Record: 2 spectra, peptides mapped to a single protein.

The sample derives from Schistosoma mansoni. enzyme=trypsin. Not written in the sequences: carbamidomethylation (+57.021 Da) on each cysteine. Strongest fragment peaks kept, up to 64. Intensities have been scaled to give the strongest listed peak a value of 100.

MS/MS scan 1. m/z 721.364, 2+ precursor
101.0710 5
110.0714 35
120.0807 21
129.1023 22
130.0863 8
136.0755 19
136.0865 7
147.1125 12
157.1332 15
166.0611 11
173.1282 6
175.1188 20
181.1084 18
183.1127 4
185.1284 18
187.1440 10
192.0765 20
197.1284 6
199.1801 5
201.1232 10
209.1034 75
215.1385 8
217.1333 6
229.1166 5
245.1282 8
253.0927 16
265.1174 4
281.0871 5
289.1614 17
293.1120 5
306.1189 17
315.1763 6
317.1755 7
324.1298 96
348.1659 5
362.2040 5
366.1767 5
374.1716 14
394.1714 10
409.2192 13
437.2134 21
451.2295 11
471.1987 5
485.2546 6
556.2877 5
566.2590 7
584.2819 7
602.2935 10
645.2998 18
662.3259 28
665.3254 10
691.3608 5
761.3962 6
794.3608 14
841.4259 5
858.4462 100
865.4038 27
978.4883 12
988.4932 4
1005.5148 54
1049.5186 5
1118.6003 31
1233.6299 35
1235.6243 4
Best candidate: AHDIFPVPFEGGR
Confidence in the match: firm
Annotated peaks: y8 = 858.4462 | b3 = 324.1298 | b2 = 209.1034 | y9 = 1005.5148 | Imm-H = 110.0714 | y11 = 1233.6299 | y10 = 1118.6003 | y6 = 662.3259 | Imm-F = 120.0807 | b4 = 437.2134 | y1 = 175.1188 | a2 = 181.1084 | y6-NH3 = 645.2998 | y3 = 289.1614 | b3-H2O = 306.1189 | int. HD = 253.0927 | int. PFE = 374.1716 | a4 = 409.2192 | int. DI-CO = 201.1232 | int. FP = 245.1282 | b5 = 584.2819 | int. PV = 197.1284 | int. FP-CO = 217.1333 | y7 = 761.3962 | int. HDI = 366.1767 | int. DI = 229.1166 | y8-NH3 = 841.4259 | a5 = 556.2877 | y9-NH3 = 988.4932

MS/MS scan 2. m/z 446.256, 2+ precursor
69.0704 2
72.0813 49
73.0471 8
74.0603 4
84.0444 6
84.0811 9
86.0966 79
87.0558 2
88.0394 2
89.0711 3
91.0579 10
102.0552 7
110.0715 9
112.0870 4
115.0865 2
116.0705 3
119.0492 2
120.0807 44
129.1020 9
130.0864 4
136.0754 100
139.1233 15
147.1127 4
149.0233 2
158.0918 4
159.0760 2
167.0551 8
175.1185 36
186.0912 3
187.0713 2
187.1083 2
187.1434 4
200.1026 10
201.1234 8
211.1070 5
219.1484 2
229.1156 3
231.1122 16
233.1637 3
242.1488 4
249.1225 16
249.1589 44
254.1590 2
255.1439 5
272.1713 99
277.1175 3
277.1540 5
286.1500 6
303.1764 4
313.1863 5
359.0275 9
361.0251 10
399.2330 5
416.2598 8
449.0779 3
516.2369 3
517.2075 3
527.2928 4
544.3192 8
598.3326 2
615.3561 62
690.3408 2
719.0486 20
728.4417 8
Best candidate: YIAQLQR
Confidence in the match: firm
Annotated peaks: Imm-Y = 136.0754 | Imm-L/I = 86.0966 | y5 = 615.3561 | a2 = 249.1589 | y1 = 175.1185 | int. AQ = 200.1026 | y4 = 544.3192 | y6 = 728.4417 | y3 = 416.2598 | y2-NH3 = 286.1500 | Imm-Q-NH3 = 84.0444 | b2 = 277.1540 | int. IAQ = 313.1863 | y3-NH3 = 399.2330 | int. QL = 242.1488 | y1-NH3 = 158.0918 | y2 = 303.1764 | Imm-R-NH3 = 112.0870 | y4-NH3 = 527.2928 | y5-NH3 = 598.3326

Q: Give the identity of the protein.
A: Putative mitochondrial import receptor subunit tom40 (G4VRE1).

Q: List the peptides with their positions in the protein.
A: AHDIFPVPFEGGR (42-54), YIAQLQR (128-134).

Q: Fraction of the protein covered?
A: 6%, that is 20 of 318 residues.